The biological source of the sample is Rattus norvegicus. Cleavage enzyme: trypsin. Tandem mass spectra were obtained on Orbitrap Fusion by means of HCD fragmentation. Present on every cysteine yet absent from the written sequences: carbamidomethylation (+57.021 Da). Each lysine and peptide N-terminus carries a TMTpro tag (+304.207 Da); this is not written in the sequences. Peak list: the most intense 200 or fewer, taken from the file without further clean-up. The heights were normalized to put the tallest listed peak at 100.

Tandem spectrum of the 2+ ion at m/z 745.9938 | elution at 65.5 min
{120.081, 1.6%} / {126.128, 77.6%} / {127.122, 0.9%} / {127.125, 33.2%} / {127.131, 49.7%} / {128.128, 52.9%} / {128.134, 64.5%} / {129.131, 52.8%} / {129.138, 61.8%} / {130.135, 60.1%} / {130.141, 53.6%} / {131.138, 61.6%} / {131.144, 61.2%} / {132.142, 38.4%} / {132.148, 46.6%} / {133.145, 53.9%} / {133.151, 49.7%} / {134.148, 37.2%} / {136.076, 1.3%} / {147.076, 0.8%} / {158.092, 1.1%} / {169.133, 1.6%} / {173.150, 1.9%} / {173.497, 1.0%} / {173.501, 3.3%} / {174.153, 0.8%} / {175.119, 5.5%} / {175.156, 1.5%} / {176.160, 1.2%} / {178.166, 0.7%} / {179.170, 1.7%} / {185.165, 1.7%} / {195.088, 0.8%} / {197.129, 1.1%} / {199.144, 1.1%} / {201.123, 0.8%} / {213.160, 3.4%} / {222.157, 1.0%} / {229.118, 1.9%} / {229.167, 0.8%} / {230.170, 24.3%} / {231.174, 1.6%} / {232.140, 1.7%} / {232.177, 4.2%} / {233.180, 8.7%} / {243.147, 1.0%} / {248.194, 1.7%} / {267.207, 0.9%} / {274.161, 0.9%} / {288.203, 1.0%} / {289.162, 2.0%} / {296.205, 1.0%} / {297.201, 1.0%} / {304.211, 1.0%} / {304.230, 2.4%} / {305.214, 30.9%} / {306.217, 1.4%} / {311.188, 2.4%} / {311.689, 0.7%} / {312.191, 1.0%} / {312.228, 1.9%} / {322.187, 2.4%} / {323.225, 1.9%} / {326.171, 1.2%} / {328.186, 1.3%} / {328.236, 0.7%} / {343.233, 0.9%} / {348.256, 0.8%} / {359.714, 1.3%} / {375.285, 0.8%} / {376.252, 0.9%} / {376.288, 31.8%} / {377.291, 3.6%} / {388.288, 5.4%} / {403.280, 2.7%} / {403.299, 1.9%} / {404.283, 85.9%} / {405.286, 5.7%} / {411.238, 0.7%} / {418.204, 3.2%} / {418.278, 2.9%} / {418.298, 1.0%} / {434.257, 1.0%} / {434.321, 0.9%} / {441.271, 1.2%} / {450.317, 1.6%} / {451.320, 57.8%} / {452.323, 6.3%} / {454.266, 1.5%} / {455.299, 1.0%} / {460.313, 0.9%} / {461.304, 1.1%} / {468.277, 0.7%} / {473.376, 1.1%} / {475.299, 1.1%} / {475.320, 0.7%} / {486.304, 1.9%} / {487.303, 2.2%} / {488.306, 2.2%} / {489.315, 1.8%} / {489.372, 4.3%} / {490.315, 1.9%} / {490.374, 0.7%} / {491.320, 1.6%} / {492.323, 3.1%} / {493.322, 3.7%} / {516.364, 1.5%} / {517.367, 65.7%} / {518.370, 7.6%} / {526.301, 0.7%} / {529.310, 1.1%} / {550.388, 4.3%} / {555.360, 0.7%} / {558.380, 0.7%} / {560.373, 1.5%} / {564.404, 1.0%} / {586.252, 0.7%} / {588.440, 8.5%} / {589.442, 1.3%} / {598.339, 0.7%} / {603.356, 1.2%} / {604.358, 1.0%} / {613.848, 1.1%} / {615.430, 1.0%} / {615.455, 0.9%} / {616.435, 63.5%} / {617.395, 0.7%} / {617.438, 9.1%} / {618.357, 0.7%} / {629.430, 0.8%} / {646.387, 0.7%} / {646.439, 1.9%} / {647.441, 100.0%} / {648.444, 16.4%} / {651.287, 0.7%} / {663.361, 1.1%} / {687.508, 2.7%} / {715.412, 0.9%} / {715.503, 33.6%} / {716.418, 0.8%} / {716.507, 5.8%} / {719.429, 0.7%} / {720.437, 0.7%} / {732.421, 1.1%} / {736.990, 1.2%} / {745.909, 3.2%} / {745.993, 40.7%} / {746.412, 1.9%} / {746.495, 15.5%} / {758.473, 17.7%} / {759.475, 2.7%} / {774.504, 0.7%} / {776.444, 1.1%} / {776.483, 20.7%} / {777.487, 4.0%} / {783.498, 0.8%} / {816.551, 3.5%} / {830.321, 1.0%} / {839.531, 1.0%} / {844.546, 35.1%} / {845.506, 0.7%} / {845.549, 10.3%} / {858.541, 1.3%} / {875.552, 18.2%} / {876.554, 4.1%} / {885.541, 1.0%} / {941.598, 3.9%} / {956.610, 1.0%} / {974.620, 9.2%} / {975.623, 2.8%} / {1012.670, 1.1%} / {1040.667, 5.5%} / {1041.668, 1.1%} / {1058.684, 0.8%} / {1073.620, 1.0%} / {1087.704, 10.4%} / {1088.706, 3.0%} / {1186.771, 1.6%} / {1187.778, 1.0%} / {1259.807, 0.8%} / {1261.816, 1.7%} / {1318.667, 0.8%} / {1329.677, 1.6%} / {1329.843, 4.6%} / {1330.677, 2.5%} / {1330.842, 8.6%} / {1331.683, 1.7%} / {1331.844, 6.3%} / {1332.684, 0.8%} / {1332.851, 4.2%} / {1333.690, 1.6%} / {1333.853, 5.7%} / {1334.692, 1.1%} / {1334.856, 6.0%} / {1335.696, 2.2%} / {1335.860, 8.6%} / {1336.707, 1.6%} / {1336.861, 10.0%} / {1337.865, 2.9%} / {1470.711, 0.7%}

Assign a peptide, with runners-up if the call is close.
VLVVEPVK, very strong

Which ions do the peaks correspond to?
y1: 451.320
y2: 550.388
y3: 647.441
y4: 776.483
y5: 875.552
y6: 974.620
y7: 1087.704
b1: 404.283
b2: 517.367
b3: 616.435
b4: 715.503
b5: 844.546
b6: 941.598
b7: 1040.667
y3-H2O: 629.430
y4-H2O: 758.473
y6-H2O: 956.610
a1: 376.288
a2: 489.372
a3: 588.440
a4: 687.508
a5: 816.551
a7: 1012.670
prec-H2O^2: 736.990
prec^2: 745.993
int. PV-CO: 169.133
int. LV-CO: 185.165
int. PV: 197.129
int. VV: 199.144
int. VE-CO: 201.123
int. LV: 213.160
int. VE: 229.118
int. LVV: 312.228
int. VEP: 326.171
int. VVE: 328.186
int. LVVE: 441.271
whole tag: 305.214
tag reporter: 126.128
tag reporter: 127.122
tag reporter: 127.125
tag reporter: 127.131
tag reporter: 128.128
tag reporter: 128.134
tag reporter: 129.131
tag reporter: 129.138
tag reporter: 130.135
tag reporter: 130.141
tag reporter: 131.138
tag reporter: 131.144
tag reporter: 132.142
tag reporter: 132.148
tag reporter: 133.145
tag reporter: 133.151
tag reporter: 134.148
whole tag+i: 306.217
a1+i: 377.291
b1+i: 405.286
y1+i: 452.323
a2+i: 490.374
b2+i: 518.370
a3+i: 589.442
b3+i: 617.438
y3+i: 648.444
b4+i: 716.507
prec^2+i: 746.495
y4-H2O+i: 759.475
y4+i: 777.487
b5+i: 845.549
y5+i: 876.554
y6+i: 975.623
b7+i: 1041.668
y7+i: 1088.706